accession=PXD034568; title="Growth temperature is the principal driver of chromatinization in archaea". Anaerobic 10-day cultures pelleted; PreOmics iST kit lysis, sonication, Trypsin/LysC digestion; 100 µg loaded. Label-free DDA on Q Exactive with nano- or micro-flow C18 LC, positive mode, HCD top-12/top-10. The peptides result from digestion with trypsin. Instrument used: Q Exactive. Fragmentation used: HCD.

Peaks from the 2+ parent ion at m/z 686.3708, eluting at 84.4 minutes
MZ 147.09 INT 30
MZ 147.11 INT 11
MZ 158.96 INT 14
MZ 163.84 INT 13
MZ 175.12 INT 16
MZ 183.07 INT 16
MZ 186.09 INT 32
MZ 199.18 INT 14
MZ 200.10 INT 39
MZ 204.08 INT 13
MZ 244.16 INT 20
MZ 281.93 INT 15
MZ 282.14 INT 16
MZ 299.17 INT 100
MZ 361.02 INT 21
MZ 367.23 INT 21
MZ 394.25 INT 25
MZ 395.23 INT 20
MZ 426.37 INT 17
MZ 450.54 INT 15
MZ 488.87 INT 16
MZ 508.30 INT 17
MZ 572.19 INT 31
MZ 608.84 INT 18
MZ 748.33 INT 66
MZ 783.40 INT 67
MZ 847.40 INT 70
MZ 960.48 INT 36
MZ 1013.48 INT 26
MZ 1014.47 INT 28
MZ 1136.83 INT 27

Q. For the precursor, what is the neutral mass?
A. 1370.727 Da, the result of (m/z minus 1.00728) times 2.

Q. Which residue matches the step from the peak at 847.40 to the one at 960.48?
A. The gap comes to 113.08. The residue that fits is leucine or isoleucine (L/I), residue mass 113.08.

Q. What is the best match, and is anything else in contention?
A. {"QGLLLVENNM[+15.9949]PK": "secure"}

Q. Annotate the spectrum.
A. 147.11 is y1 | 186.09 is b2 | 244.16 is y2 | 282.14 is b3-17 | 299.17 is b3 | 394.25 is b4-18 | 395.23 is b4-17 | 508.30 is b5-17 | 748.33 is y6 | 783.40 is y7-64 | 847.40 is y7 | 960.48 is y8

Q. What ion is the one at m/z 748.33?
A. m/z 748.33 is assigned as y6, that is, the last 6 residues (ENNMPK), charge 1+.

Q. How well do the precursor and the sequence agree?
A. A theoretical m/z of 686.3687 puts the error at +3.1 ppm.